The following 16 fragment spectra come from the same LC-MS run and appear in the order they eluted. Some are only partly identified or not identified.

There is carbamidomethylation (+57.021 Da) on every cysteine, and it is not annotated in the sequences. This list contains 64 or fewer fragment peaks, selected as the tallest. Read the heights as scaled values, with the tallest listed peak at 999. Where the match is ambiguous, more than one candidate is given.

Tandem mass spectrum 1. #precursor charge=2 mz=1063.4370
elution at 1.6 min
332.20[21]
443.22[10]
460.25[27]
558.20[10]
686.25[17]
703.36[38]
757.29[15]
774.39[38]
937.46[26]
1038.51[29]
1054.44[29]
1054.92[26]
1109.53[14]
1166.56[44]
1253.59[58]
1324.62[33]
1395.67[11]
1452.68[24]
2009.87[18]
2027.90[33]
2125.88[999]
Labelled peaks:
- 332.20: y3
- 443.22: y4-NH3
- 460.25: y4
- 703.36: y6
- 774.39: y7
- 937.46: y8
- 1038.51: y9
- 1054.44: parent-H2O(2+)
- 1054.92: parent-NH3(2+)
- 1109.53: y10
- 1166.56: y11
- 1253.59: y12
- 1324.62: y13
- 1395.67: y14
- 1452.68: y15
- 2125.88: parent
Likeliest peptide: TS[Phospho]SGNM[Oxidation]GAASGATYAGWQGQK
Match probability: 40%
Other contenders: TSS[Phospho]GNM[Oxidation]GAASGATYAGWQGQK 40%; T[Phospho]SSGNM[Oxidation]GAASGATYAGWQGQK 20%

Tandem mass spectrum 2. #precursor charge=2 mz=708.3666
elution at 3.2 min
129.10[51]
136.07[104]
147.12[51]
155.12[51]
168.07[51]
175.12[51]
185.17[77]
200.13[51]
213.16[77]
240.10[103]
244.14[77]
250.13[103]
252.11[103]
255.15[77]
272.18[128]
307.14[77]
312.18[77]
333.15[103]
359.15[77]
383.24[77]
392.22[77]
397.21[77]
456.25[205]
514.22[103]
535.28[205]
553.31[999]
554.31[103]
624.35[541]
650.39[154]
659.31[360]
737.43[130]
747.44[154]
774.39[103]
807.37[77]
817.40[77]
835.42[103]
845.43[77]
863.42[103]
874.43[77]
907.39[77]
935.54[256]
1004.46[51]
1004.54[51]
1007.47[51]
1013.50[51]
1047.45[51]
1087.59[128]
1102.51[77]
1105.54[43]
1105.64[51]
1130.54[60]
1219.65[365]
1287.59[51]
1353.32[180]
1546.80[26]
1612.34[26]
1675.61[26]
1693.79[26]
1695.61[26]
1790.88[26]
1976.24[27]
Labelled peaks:
- 175.12: y1
- 185.17: a2
- 213.16: b2
- 244.14: y2-H2O
- 456.25: y4
- 553.31: y5
- 624.35: y6
- 737.43: y7
- 774.39: b7-H2O
- 845.43: b8-H2O
- 863.42: b8
- 935.54: y9
- 1004.54: y10-H3PO4
- 1102.51: y10
Likeliest peptide: LVTS[Phospho]PTIAPPPSR
Match probability: 95%

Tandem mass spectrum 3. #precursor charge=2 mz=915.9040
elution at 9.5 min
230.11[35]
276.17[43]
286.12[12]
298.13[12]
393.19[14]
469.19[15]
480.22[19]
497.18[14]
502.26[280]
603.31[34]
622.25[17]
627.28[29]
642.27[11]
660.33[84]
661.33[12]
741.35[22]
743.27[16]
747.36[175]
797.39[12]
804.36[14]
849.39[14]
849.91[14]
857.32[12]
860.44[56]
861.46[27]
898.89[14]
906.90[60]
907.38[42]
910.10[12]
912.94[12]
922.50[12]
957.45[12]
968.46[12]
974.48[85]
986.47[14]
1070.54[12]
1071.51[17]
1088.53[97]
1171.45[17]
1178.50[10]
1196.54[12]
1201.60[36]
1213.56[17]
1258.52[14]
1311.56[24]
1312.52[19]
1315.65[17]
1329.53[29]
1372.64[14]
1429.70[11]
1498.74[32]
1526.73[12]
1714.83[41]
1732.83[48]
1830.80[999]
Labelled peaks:
- 276.17: y2
- 502.26: y4
- 603.31: y5
- 660.33: y6
- 743.27: b7
- 747.36: y7
- 857.32: b8
- 860.44: y8
- 906.90: parent-H2O(2+)
- 907.38: parent-NH3(2+)
- 957.45: y9-NH3
- 974.48: y9
- 986.47: b10-H3PO4
- 1070.54: y10-H2O
- 1071.51: y10-NH3
- 1088.53: y10
- 1201.60: y11
- 1311.56: b13-H2O
- 1312.52: b13-NH3
- 1315.65: y12
- 1329.53: b13
- 1429.70: y14
- 1498.74: y15-H3PO4
- 1830.80: parent
Likeliest peptide: FSS[Phospho]GGNLNNLSGTPETR
Match probability: 55%
Other contenders: FS[Phospho]SGGNLNNLSGTPETR 40%

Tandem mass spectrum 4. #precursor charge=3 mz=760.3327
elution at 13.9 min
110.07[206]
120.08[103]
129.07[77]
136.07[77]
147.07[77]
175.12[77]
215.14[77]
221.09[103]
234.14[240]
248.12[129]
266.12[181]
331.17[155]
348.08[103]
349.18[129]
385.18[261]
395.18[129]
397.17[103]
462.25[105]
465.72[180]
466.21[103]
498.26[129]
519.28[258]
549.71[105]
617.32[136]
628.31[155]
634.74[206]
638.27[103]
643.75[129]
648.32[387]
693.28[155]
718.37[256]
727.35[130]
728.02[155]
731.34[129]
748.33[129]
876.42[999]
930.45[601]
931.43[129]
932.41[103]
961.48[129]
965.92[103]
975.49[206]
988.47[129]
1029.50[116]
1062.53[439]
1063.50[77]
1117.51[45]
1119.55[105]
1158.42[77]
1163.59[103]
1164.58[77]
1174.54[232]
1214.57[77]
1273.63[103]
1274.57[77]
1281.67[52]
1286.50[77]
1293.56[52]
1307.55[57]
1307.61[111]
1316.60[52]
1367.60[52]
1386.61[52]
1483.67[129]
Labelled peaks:
- 110.07: imm(H)
- 234.14: y2
- 266.12: b2
- 331.17: y3-H2O
- 349.18: y3
- 466.21: b9-H3PO4(2+)
- 519.28: y5
- 549.71: b10-H2O(2+)
- 643.75: b12-H2O(2+)
- 648.32: y6
- 693.28: b13-H2O(2+)
- 876.42: y8
- 965.92: b18(2+)
- 975.49: y9
- 1062.53: y10
- 1163.59: y11
- 1286.50: b12-H2O
- 1307.61: y13
Likeliest peptide: HQHS[Phospho]SSLDGSTSVDIEGLDSK
Match probability: 35%
Other contenders: HQHSS[Phospho]SLDGSTSVDIEGLDSK 30%; HQHSSS[Phospho]LDGSTSVDIEGLDSK 30%

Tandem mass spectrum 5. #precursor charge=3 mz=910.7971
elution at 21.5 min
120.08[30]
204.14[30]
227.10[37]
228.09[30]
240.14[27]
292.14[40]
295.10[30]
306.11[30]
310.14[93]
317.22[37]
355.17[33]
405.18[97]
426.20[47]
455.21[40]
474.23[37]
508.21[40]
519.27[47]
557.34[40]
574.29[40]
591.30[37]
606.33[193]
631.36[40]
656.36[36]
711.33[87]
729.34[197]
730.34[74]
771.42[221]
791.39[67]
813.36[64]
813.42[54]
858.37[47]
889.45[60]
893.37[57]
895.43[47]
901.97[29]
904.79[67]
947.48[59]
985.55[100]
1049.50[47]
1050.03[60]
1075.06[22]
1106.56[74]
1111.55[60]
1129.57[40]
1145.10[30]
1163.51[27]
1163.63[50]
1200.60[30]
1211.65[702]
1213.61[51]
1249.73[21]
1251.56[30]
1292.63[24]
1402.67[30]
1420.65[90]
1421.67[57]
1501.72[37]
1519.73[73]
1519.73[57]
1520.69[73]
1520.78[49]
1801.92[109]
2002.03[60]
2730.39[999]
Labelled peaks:
- 317.22: y3
- 426.20: b5-H2O
- 606.33: y11(2+)
- 656.36: y6-H2O
- 711.33: b8-H2O
- 729.34: b8
- 771.42: y7
- 858.37: b9
- 904.79: parent-H2O(3+)
- 985.55: y9
- 1111.55: b12-H2O
- 1211.65: y11
- 1402.67: b14-H2O
- 1420.65: b14
- 1501.72: b15-H2O
- 1519.73: b15
- 2002.03: y18
Likeliest peptide: GAESVEGVEASLYQVPETLPEEVLGK
Match probability: 90%

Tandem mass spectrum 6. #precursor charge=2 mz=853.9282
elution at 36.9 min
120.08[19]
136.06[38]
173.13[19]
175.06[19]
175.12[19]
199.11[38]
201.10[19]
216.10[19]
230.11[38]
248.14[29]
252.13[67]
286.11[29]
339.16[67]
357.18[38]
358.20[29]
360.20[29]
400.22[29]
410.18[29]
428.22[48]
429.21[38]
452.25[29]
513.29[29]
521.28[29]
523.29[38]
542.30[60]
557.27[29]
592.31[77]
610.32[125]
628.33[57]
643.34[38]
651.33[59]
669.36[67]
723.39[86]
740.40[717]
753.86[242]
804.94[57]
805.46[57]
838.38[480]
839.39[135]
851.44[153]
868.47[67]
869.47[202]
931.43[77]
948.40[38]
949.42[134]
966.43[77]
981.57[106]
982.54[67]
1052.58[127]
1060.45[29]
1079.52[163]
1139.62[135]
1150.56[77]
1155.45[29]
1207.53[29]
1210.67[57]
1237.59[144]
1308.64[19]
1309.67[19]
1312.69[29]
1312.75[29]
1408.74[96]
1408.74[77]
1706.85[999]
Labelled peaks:
- 175.12: y1
- 357.18: internal-PTAS
- 360.20: y3
- 400.22: internal-SALQ
- 429.21: y4-H3PO4
- 452.25: b5-H2O
- 542.30: y5-H3PO4
- 610.32: b7-H2O
- 628.33: b7
- 723.39: b8-H2O
- 740.40: y7-H3PO4
- 753.86: y14(2+)
- 804.94: parent-H3PO4(2+)
- 838.38: y7
- 868.47: y8-H3PO4
- 869.47: b9
- 949.42: y8-NH3
- 966.43: y8
- 1052.58: y10-H3PO4
- 1079.52: y9
- 1139.62: y11-H3PO4
- 1150.56: y10
- 1210.67: y12-H3PO4
- 1237.59: y11
- 1308.64: y12
- 1408.74: y14-H3PO4
- 1706.85: parent
Likeliest peptide: SLPTASALQPTLS[Phospho]QGR
Match probability: 98%

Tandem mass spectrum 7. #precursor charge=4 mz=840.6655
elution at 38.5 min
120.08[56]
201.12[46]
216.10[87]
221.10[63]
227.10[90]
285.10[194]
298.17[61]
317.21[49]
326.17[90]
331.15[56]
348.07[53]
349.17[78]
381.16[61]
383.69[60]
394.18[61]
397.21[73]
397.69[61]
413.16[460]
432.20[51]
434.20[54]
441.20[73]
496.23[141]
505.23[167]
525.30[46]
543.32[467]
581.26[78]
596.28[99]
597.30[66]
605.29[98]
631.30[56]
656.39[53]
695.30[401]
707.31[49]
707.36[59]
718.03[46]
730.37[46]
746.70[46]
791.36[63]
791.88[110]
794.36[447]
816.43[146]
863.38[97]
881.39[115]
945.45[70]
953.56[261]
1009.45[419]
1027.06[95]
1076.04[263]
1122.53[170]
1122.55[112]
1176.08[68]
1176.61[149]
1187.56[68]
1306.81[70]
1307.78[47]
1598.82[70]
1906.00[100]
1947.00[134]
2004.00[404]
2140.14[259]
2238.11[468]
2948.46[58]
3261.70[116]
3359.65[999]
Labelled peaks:
- 120.08: imm(F)
- 201.12: y2-NH3
- 216.10: internal-SQ
- 221.10: b2-CH4SO
- 227.10: internal-PE
- 285.10: b2
- 317.21: y3
- 397.21: internal-PEVA
- 397.69: b8(2+)
- 413.16: b3
- 432.20: b9-H2O(2+)
- 441.20: b9(2+)
- 496.23: b10-H2O(2+)
- 505.23: b10(2+)
- 525.30: y5-H2O
- 543.32: y5
- 581.26: b5
- 596.28: b12-H2O(2+)
- 605.29: b12(2+)
- 631.30: b7-CH4SO
- 656.39: y6
- 695.30: b7
- 746.70: y21(3+)
- 791.36: b16-H2O(2+)
- 794.36: b8
- 816.43: y15(2+)
- 863.38: b9-H2O
- 881.39: b9
- 953.56: y9
- 1009.45: b10
- 1027.06: y20-H3PO4(2+)
- 1076.04: y20(2+)
- 1122.53: b11
- 1176.08: y22(2+)
- 1306.81: y12
- 1906.00: y19-H3PO4
- 1947.00: y18
- 2004.00: y19
- 2140.14: y21-H3PO4
- 2238.11: y21
- 3359.65: parent
Likeliest peptide: M[Oxidation]HQPAGGVSQISFGGEESAS[Phospho]PKKPVTIPEVAK
Match probability: 85%
Other contenders: M[Oxidation]HQPAGGVSQISFGGEES[Phospho]ASPKKPVTIPEVAK 15%

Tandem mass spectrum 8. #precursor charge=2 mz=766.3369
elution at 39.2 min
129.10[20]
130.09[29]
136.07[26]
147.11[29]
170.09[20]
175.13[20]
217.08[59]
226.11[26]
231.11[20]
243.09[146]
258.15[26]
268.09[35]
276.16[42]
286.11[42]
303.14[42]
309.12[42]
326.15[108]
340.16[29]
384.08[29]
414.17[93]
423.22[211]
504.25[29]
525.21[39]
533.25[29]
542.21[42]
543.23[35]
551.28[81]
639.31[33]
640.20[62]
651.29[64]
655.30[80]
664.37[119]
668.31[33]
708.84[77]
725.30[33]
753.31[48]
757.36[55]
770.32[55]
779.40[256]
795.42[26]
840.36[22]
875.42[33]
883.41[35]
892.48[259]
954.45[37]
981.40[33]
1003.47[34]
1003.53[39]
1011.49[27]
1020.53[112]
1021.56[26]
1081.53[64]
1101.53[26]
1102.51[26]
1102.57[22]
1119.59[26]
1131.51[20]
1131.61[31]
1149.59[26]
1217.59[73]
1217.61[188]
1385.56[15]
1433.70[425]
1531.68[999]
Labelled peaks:
- 130.09: y1-NH3
- 147.11: y1
- 217.08: b2
- 258.15: y2-H2O
- 276.16: y2
- 286.11: b3-H3PO4
- 384.08: b3
- 414.17: b4-H3PO4
- 423.22: y3
- 504.25: internal-DLQF
- 542.21: b5-H3PO4
- 551.28: y4
- 640.20: b5
- 655.30: b6-H3PO4
- 664.37: y5
- 770.32: b7-H3PO4
- 779.40: y6
- 883.41: b8-H3PO4
- 892.48: y7
- 981.40: b8
- 1020.53: y8
- 1217.61: y10-H3PO4
- 1385.56: b11
Likeliest peptide: SES[Phospho]QQLDLQFEK
Match probability: 99%

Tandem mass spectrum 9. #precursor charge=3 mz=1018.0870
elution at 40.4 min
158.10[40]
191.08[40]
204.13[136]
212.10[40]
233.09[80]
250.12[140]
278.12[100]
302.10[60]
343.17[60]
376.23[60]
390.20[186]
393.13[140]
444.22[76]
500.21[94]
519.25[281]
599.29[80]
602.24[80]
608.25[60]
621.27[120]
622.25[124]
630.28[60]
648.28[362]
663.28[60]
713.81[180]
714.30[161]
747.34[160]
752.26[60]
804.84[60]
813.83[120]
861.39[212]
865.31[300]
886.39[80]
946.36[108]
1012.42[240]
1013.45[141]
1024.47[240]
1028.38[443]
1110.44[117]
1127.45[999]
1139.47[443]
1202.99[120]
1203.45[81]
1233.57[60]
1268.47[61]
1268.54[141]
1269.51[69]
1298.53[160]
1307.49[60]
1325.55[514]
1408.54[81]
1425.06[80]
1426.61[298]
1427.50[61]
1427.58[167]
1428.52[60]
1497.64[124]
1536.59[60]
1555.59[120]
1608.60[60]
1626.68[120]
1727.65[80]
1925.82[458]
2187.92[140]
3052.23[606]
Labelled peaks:
- 204.13: y2
- 250.12: a2
- 278.12: b2
- 343.17: internal-NVE
- 390.20: y4
- 519.25: y5
- 630.28: y6-H2O
- 648.28: y6
- 663.28: y12(2+)
- 713.81: y13(2+)
- 747.34: y7
- 804.84: y15-NH3(2+)
- 861.39: y8
- 865.31: b7
- 1012.42: parent-NH3(3+)
- 1024.47: y9
- 1028.38: b8
- 1110.44: b9-NH3
- 1127.45: b9
- 1139.47: y10
- 1268.54: y11
- 1298.53: b11
- 1325.55: y12
- 1426.61: y13
- 1427.58: b12
- 1497.64: y14
- 1555.59: b13
- 1626.68: b14
- 1925.82: y18
- 2187.92: y20
Likeliest peptide: NYDLDDEYVGNEQATGEDYNVEEGEGK
Match probability: 99%

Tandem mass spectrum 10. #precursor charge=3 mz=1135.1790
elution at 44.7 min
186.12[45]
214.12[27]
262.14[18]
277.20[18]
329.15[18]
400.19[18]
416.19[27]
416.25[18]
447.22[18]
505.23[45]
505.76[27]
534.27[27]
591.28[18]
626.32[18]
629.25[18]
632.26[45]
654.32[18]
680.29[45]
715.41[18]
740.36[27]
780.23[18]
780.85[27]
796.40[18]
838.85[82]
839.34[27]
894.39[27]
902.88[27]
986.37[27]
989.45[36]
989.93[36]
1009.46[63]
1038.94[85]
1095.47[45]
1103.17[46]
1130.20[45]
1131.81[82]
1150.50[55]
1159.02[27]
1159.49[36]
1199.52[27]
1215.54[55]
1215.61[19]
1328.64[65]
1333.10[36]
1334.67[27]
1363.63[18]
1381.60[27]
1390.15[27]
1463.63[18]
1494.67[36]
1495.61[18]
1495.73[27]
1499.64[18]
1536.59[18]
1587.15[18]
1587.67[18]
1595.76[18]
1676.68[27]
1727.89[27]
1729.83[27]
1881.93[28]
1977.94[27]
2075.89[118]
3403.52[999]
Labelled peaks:
- 186.12: a2
- 214.12: b2
- 534.27: y5
- 591.28: y6
- 626.32: b6
- 632.26: y12(2+)
- 740.36: b7
- 838.85: y17(2+)
- 902.88: y18(2+)
- 989.45: y21-H3PO4(2+)
- 989.93: y20(2+)
- 1150.50: y23-NH3(2+)
- 1159.02: y23(2+)
- 1215.54: b11
- 1328.64: b12
- 1494.67: y29(2+)
- 1495.73: b14-NH3
- 1676.68: y17
- 2075.89: y21
- 3403.52: parent
Likeliest peptide: NVDSPLNSM[Oxidation]IQLPSSQPTSGASS[Phospho]PPSHGSGQSR
Match probability: 50%
Other contenders: NVDSPLNSM[Oxidation]IQLPSSQPTSGASSPPS[Phospho]HGSGQSR 20%; NVDSPLNSM[Oxidation]IQLPSSQPTSGAS[Phospho]SPPSHGSGQSR 15%

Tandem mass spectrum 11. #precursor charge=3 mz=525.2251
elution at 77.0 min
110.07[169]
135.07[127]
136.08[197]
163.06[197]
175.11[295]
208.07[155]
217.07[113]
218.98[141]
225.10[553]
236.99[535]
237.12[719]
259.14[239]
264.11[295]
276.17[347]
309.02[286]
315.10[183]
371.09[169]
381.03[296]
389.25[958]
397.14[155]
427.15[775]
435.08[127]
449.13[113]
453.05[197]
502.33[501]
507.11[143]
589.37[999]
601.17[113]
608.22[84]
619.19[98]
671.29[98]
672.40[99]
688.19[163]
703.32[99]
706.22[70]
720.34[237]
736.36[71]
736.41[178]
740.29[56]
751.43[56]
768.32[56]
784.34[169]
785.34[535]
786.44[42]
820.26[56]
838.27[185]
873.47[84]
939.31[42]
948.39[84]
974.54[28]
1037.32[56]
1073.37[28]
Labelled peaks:
- 110.07: imm(H)
- 225.10: b2
- 259.14: y2-NH3
- 276.17: y2
- 389.25: y3
- 502.33: y4
- 589.37: y5
- 619.19: b6-H2O
- 672.40: y6-CH4SO
- 706.22: b7-H2O
- 740.29: b8-H3PO4
- 786.44: y7-CH4SO
- 820.26: b8-H2O
- 838.27: b8
Likeliest peptide: SHSGS[Phospho]TSNM[Oxidation]SLLTR
Match probability: 40%
Other contenders: SHS[Phospho]GSTSNM[Oxidation]SLLTR 35%; SHSGST[Phospho]SNM[Oxidation]SLLTR 10%

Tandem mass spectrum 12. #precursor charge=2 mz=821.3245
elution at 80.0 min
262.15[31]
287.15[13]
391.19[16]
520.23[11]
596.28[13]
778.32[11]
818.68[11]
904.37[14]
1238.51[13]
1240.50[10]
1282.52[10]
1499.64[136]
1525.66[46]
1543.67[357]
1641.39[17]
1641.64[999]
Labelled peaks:
- 262.15: y2
- 287.15: b2-NH3
- 391.19: y3
- 520.23: y4
- 596.28: b4
- 778.32: y6
- 1240.50: y10-H3PO4
- 1282.52: b10-H3PO4
- 1641.64: parent
Likeliest peptide: FREYTS[Phospho]EEEESR
Match probability: 60%
Other contenders: FREYT[Phospho]SEEEESR 30%

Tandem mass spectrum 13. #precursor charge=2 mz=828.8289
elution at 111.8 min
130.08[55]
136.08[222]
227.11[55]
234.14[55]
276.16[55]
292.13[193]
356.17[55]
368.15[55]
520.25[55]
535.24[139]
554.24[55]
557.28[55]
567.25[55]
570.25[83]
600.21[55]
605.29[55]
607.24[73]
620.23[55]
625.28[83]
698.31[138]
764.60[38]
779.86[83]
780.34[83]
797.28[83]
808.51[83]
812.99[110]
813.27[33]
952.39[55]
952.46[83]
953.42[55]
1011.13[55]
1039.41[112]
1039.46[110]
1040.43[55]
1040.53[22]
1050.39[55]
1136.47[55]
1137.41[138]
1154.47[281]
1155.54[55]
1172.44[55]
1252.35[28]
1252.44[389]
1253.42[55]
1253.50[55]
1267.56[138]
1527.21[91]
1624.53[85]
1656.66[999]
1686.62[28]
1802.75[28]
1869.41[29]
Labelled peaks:
- 136.08: imm(Y)
- 292.13: b3
- 520.25: b5
- 535.24: y5
- 698.31: y6
- 813.27: b8-H2O
- 1039.46: y11-H3PO4
- 1050.39: y10
- 1137.41: y11
- 1154.47: y12-H3PO4
- 1252.44: y12
- 1267.56: y13-H3PO4
- 1656.66: parent
Likeliest peptide: GAYLDSGS[Phospho]GAYSDTGR
Match probability: 90%

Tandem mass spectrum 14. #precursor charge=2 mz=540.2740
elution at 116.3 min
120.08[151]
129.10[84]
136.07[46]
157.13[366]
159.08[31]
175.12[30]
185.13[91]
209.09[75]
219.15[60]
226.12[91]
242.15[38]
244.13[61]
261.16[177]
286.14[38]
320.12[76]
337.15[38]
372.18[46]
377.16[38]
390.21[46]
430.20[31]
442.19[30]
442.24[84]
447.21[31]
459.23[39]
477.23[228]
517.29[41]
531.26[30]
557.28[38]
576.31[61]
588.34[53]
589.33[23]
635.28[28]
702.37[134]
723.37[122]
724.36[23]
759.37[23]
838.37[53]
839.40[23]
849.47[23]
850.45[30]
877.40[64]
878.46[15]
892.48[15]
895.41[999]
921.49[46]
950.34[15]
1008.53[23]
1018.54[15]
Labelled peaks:
- 120.08: imm(F)
- 129.10: y1-H2O
- 157.13: a2
- 185.13: b2
- 242.15: b3
- 244.13: y2-NH3
- 261.16: y2
- 372.18: y3-H2O
- 430.20: internal-VSEN
- 477.23: y4
- 531.26: parent-H2O(2+)
- 576.31: y5
- 723.37: y6
- 877.40: y8-H2O
- 895.41: y8
Likeliest peptide: AIGDFVSENK
Match probability: 99%

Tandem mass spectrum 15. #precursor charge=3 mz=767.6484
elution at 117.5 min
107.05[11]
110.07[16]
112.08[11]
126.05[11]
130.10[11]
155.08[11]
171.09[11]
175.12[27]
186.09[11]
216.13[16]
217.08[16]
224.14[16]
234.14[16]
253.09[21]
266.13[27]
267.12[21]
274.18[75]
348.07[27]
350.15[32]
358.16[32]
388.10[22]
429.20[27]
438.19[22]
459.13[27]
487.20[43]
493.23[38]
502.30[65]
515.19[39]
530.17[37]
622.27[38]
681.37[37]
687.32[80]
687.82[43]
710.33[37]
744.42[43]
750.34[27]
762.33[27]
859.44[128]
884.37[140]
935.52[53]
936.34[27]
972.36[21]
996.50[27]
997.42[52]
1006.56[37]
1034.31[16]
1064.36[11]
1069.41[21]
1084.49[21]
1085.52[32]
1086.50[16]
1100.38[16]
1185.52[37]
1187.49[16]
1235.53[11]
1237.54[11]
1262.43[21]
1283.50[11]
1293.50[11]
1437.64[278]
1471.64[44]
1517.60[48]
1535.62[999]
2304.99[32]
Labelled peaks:
- 110.07: imm(H)
- 216.13: y2-H2O
- 234.14: y2
- 266.13: b2
- 493.23: y5
- 515.19: b9(2+)
- 622.27: y6
- 884.37: y8
- 972.36: b8
- 1069.41: b20-NH3(2+)
- 1084.49: y10
- 1185.52: y11
Likeliest peptide: HQHS[Phospho]SSLDGSTSLDFEGSDSK
Match probability: 30%
Other contenders: HQHSSS[Phospho]LDGSTSLDFEGSDSK 30%; HQHSS[Phospho]SLDGSTSLDFEGSDSK 25%

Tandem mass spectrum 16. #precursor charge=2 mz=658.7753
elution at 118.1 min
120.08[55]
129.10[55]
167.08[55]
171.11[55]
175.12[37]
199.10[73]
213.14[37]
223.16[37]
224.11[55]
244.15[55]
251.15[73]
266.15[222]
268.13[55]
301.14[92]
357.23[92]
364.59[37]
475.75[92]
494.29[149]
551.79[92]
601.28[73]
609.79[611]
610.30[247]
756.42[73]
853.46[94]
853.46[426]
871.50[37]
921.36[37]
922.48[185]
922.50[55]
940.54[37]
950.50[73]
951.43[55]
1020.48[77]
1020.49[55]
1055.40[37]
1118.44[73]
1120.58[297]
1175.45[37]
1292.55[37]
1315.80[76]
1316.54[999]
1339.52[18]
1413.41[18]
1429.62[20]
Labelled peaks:
- 171.11: a2
- 175.12: y1
- 199.10: b2
- 494.29: y4-H3PO4
- 609.79: parent-H3PO4(2+)
- 756.42: y6-H3PO4
- 853.46: y7-H3PO4
- 951.43: y7
- 1020.48: y8-H3PO4
- 1118.44: y8
- 1316.54: parent
Likeliest peptide: TPS[Phospho]PVYHLS[Phospho]R
Match probability: 85%
Other contenders: T[Phospho]PSPVYHLS[Phospho]R 10%

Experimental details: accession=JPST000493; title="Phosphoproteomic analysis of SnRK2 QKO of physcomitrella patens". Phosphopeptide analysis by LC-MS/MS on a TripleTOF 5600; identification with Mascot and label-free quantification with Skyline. Recorded for this sample: organism: Physcomitrella patens. Digestion was done with trypsin. These spectra were measured on TripleTOF 5600.